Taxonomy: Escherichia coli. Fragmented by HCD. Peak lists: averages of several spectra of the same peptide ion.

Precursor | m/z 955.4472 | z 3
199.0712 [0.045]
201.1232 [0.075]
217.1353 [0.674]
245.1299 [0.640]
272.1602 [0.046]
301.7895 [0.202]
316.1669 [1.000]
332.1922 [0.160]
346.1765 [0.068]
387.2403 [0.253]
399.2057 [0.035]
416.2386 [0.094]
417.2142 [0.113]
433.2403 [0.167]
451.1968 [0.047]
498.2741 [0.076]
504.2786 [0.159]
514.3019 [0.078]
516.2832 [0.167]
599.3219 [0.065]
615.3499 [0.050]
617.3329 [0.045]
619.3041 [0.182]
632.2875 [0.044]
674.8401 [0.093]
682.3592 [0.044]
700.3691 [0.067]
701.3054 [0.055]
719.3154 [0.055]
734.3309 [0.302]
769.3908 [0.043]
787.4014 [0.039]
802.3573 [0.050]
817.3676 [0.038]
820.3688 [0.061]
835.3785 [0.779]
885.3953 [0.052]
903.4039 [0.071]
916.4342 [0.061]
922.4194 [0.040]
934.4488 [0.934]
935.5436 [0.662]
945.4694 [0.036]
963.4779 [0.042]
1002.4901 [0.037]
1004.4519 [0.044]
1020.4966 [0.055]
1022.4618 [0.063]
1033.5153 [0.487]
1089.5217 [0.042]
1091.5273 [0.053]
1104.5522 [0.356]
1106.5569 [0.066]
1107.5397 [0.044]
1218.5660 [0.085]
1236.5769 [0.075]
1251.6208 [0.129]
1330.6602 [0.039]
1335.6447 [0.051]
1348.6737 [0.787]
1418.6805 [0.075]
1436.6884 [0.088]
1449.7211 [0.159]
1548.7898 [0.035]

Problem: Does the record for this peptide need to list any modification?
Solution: Yes. On the peptide: phosphorylation on T15.

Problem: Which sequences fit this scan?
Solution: MIAVTTTSGTGSEVT[Phospho]PFAVVTDDATGQK
Confidence in the match: very likely, 85%
Could also be: MIAVTTTSGTGS[Phospho]EVTPFAVVTDDATGQK [long shot, 10%]

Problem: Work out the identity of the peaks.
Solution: int(VT) = 201.1232, a2 = 217.1353, b2 = 245.1299, int(AVT) = 272.1602, b3 = 316.1669, y3 = 332.1922, y4 = 433.2403, b5-H2O = 498.2741, y5 = 504.2786, int(PFAVV) = 514.3019, b5 = 516.2832, b6-H2O = 599.3219, int(PFAVVT) = 615.3499, b6 = 617.3329, y6 = 619.3041, y13^2 = 674.8401, b7-H2O = 700.3691, y7 = 734.3309, b8-H2O = 787.4014, y8-H2O = 817.3676, y8 = 835.3785, y9-H2O = 916.4342, y9 = 934.4488, b10-H2O = 945.4694, b10 = 963.4779, b11-H2O = 1002.4901, b11 = 1020.4966, y10 = 1033.5153, b12-H2O = 1089.5217, y11 = 1104.5522, b12 = 1107.5397, b13-H2O = 1218.5660, b13 = 1236.5769, y12 = 1251.6208, y13-H2O = 1330.6602, b14 = 1335.6447, y13 = 1348.6737, b15-H3PO4 = 1418.6805